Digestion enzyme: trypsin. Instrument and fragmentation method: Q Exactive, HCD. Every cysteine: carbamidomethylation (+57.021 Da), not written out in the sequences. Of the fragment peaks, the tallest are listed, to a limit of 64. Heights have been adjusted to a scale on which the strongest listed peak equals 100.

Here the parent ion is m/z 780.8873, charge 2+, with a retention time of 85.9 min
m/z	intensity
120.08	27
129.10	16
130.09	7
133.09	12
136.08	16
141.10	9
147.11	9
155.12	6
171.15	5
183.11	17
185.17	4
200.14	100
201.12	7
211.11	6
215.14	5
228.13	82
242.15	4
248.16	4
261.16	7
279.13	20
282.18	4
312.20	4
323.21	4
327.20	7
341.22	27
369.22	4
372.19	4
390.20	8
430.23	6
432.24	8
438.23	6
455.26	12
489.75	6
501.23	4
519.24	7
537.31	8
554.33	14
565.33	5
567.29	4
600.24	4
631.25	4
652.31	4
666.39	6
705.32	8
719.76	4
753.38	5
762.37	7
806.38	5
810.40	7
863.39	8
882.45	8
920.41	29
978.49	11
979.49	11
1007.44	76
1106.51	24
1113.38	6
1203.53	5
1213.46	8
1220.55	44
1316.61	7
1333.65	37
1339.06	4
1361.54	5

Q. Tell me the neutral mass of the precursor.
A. The m/z less the proton mass (1.00728), all multiplied by 2, is 1559.760 Da.

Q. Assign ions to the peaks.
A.
m/z 147.11: y(1)
m/z 261.16: y(2)
m/z 390.20: y(3)
m/z 519.24: y(4)
m/z 705.32: y(5)
m/z 806.38: y(6)
m/z 863.39: y(7)
m/z 920.41: y(8)
m/z 1007.44: y(9)
m/z 1106.51: y(10)
m/z 1220.55: y(11)
m/z 1333.65: y(12)
m/z 228.13: b(2)
m/z 341.22: b(3)
m/z 455.26: b(4)
m/z 554.33: b(5)
m/z 129.10: y(1)-H2O
m/z 130.09: y(1)-NH3
m/z 372.19: y(3)-H2O
m/z 501.23: y(4)-H2O
m/z 1203.53: y(11)-NH3
m/z 1316.61: y(12)-NH3
m/z 211.11: b(2)-NH3
m/z 323.21: b(3)-H2O
m/z 438.23: b(4)-NH3
m/z 537.31: b(5)-NH3
m/z 200.14: a(2)
m/z 327.20: LNV internal

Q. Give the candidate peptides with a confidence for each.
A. NILNVSGGTWEENK
Estimated probability: 0.99